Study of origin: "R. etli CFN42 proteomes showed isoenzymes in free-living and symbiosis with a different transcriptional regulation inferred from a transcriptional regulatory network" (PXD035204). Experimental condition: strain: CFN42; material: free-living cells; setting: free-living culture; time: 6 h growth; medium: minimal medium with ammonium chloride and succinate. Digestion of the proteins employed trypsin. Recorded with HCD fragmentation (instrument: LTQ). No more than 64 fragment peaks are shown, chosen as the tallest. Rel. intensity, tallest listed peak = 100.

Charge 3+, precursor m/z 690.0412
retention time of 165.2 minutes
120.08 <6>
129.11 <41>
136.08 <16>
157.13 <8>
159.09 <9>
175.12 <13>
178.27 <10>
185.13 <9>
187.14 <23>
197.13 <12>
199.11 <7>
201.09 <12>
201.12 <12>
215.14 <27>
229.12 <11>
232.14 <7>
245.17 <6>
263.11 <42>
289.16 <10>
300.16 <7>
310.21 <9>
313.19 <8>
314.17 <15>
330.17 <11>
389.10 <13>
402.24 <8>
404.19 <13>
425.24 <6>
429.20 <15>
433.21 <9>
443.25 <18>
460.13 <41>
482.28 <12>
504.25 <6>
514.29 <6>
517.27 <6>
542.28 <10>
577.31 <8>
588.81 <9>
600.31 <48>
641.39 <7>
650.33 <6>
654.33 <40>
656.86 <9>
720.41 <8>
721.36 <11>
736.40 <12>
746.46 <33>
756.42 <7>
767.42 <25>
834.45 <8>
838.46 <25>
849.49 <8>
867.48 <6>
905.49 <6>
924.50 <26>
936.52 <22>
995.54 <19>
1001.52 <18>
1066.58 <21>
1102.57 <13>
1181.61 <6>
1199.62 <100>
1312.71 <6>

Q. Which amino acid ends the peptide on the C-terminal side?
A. It is arginine (R).

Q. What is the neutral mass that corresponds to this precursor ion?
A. Neutral mass: 2067.102 Da; formula: (m/z − 1.00728) × 3.

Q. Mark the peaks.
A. {"175.12": "y1 +R", "232.14": "y2 +G", "482.28": "y4 +IH", "654.33": "y6 +GD", "767.42": "y7 +I", "838.46": "y8 +A", "1001.52": "y9 +Y", "1102.57": "y10 +T", "1199.62": "y11 +P", "600.31": "y11(2+)", "1312.71": "y12 +I", "656.86": "y12(2+)", "215.14": "b2 +LT", "443.25": "b4 +LD", "756.42": "b7 +IAE", "1181.61": "y11-18", "197.13": "b2-18", "310.21": "b3-18", "425.24": "b4-18", "187.14": "a2", "157.13": "internal-IA-28", "185.13": "internal-IA", "199.11": "internal-PT", "201.09": "internal-AE", "201.12": "internal-LD-28", "229.12": "internal-LD", "300.16": "internal-DIA", "314.17": "internal-IAE", "330.17": "internal-TLD", "429.20": "internal-DIAE", "433.21": "internal-PTYA", "136.08": "imm Y"}

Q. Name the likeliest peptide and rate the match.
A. LTLDIAEIPTYAIGDIHGR (0.99)

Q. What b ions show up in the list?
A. b2, b4 and b7.

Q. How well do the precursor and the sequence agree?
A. We calculate m/z 690.0406, so the error is +0.8 ppm.

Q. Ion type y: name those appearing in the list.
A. y1, y2, y4, y6, y7, y8, y9, y10, y11 and y12.

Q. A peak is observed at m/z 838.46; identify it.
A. m/z 838.46 corresponds to y8, i.e. the last 8 residues (AIGDIHGR), charge 1+.